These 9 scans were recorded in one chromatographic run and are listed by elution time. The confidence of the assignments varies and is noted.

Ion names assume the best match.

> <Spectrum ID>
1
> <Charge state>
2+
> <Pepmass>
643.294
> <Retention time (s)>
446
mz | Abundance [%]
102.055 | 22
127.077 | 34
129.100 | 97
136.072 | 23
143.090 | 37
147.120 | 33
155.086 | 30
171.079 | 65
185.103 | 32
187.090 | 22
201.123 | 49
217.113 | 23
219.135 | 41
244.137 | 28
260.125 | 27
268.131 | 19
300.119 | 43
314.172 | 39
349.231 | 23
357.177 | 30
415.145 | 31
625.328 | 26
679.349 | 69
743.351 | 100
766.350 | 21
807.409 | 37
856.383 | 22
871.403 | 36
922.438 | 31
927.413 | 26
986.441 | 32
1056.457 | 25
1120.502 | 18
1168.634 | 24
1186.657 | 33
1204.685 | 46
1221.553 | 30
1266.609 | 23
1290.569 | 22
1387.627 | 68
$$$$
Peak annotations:
- 856.383: y7
- 927.413: y8
- 1056.457: y9
- 244.137: y2-H2O
- 201.123: a2
- 102.055: E immonium
ID: DIEASQDYTSR selected as M+1
Probability: 60%
Other contenders: other (prob. 40%)

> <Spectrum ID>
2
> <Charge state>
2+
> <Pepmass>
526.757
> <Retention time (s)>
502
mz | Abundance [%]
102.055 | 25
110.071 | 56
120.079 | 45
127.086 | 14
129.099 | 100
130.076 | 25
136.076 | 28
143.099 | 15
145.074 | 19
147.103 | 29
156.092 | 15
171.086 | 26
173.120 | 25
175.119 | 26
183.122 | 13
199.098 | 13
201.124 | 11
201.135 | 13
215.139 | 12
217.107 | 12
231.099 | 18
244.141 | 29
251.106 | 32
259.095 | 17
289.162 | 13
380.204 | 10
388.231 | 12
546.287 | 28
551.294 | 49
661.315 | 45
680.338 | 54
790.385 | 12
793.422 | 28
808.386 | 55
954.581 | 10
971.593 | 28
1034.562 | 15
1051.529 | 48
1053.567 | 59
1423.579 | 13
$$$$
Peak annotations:
- 175.119: y1
- 289.162: y2
- 388.231: y3
- 551.294: y4
- 680.338: y5
- 793.422: y6
- 259.095: b2
- 102.055: a1
- 231.099: a2
- 136.076: Y immonium
ID: EEIEYVNR selected as M+1
Probability: 99%
PTMs: none | Calculated mass: 1050.4982 Da | Share of listed intensity explained: 25%

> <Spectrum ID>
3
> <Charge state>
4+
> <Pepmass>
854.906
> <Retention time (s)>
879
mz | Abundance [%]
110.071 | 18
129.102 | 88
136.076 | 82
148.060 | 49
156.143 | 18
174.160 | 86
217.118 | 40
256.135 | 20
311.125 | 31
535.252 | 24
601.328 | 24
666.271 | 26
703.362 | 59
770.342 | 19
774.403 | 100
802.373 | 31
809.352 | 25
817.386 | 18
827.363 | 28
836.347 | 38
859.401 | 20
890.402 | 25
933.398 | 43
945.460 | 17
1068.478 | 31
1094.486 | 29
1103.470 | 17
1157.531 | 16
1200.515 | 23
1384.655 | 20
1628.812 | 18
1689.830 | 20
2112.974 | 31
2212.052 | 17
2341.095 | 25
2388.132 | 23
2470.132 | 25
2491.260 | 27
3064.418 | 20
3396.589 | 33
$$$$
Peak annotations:
- 601.328: y7
- 945.460: y10
- 3064.418: y27
- 2112.974: b17
- 2212.052: b18
- 2341.095: b19
- 2470.132: b20
- 129.102: y1-H2O
- 1200.515: b10-NH3
- 110.071: H immonium
ID: NVHKEDVEHELLHHEHEVEESEQGPAGATK selected as M+2
Probability: 60%
Other contenders: other (prob. 40%)

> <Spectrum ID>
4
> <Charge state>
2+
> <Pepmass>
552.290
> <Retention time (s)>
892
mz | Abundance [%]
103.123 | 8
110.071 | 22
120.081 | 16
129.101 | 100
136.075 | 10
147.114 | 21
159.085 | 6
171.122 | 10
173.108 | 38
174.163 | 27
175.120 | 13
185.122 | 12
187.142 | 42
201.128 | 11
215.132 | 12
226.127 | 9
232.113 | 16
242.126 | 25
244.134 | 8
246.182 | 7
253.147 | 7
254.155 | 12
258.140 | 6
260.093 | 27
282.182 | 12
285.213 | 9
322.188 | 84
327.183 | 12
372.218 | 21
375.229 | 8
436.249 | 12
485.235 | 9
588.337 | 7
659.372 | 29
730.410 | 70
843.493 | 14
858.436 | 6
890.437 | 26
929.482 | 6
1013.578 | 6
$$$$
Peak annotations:
- 147.114: y1
- 246.182: y2
- 375.229: y3
- 588.337: y5
- 659.372: y6
- 730.410: y7
- 843.493: y8
- 260.093: b3
ID: DGSIAANVEVK selected as M+1
Probability: 99%
PTMs: none | Calculated mass: 1101.5666 Da | Share of listed intensity explained: 23%

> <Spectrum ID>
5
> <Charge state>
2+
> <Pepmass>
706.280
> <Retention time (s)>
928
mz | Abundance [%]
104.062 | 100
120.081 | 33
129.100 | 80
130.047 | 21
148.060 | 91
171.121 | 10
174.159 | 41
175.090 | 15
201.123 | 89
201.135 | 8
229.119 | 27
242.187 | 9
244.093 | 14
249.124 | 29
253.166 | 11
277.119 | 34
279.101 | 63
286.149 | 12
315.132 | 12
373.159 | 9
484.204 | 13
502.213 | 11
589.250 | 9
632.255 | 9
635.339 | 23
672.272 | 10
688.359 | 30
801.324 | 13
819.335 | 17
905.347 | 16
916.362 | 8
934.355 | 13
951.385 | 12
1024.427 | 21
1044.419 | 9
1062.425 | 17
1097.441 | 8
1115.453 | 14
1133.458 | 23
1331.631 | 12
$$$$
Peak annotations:
- 148.060: y1
- 279.101: y2
- 229.119: b2
- 502.213: b5
- 589.250: b6
- 819.335: b8
- 934.355: b9
- 1062.425: b10
- 1133.458: b11
- 484.204: b5-H2O
- 801.324: b8-H2O
- 916.362: b9-H2O
- 1044.419: b10-H2O
- 1115.453: b11-H2O
- 201.123: a2
- 244.093: int. DQ
- 315.132: int. DQA
ID: DIGSESTEDQAME
Probability: 99%
PTMs: none | Calculated mass: 1410.5457 Da | Share of listed intensity explained: 44%

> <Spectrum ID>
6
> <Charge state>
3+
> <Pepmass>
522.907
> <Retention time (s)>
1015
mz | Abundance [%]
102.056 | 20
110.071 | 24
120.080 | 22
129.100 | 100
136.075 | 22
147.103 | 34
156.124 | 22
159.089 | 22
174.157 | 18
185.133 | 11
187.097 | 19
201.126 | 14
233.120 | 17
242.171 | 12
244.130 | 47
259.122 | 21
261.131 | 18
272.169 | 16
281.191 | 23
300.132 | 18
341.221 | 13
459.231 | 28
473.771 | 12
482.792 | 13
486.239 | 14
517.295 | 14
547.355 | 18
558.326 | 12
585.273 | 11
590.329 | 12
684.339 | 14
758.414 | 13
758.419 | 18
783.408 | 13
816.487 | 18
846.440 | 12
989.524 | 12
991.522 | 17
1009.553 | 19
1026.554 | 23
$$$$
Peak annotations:
- 486.239: b4
- 459.231: y4-CH4SO
- 102.056: E immonium
- 159.089: W immonium
ID: LWGEVTNNESM(ox)NR selected as M+1
Probability: 35%
Other contenders: other (prob. 65%)

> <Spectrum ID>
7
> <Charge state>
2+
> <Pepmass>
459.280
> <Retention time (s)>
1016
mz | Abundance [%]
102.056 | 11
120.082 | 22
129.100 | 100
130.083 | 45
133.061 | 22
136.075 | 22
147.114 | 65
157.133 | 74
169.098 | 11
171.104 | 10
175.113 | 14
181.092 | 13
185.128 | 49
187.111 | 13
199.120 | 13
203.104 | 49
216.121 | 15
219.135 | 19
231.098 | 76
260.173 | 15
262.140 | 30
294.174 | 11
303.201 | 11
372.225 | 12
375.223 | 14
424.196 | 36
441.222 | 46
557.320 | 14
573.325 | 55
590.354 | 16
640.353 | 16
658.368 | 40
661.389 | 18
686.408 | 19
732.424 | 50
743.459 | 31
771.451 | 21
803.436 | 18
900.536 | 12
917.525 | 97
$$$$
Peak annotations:
- 147.114: y1
- 303.201: y3
- 590.354: y6
- 661.389: y7
- 732.424: y8
- 185.128: b2
- 187.111: y2-NH3
- 573.325: y6-NH3
- 157.133: a2
ID: ALAASSLVGK selected as M+1
Probability: 99%
PTMs: none | Calculated mass: 915.5389 Da | Share of listed intensity explained: 29%

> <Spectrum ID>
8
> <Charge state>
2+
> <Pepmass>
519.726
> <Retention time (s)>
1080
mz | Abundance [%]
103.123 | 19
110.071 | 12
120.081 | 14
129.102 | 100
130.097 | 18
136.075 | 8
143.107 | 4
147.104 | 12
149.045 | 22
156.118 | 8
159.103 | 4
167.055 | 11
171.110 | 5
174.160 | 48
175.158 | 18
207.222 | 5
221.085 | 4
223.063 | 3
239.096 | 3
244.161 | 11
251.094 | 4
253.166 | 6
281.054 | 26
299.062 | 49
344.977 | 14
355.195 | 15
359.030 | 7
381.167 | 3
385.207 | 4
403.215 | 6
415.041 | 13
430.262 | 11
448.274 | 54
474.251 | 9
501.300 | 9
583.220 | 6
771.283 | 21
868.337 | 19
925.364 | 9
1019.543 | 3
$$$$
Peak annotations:
- 381.167: y3
- 583.220: y5
- 771.283: y7
- 868.337: y8
- 925.364: y9
- 171.110: b2
- 129.102: y1-H2O
ID: LGPGMSDMCK
Probability: 90%
PTMs: none | Calculated mass: 1037.4344 Da | Share of listed intensity explained: 26%

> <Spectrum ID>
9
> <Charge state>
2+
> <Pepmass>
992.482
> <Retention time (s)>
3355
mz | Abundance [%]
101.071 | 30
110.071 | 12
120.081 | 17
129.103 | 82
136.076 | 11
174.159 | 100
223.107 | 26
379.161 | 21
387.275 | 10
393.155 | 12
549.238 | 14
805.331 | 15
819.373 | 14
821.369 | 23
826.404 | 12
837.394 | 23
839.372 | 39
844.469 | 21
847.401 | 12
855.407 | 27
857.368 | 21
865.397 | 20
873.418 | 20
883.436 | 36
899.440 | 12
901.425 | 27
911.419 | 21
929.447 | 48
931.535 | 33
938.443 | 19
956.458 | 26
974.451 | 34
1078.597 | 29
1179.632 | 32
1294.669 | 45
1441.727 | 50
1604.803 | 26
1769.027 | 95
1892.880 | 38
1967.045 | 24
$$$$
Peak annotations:
- 387.275: y3
- 931.535: y8
- 1078.597: y9
- 1179.632: y10
- 1294.669: y11
- 1441.727: y12
- 1604.803: y13
- 379.161: b3
- 223.107: a2
- 101.071: Q immonium
- 120.081: F immonium
- 136.076: Y immonium
ID: SYQYFDTFSQESILVR selected as M+1
Probability: 90%
PTMs: none | Calculated mass: 1981.9422 Da | Share of listed intensity explained: 28%

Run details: The peptides come from proteins digested with trypsin.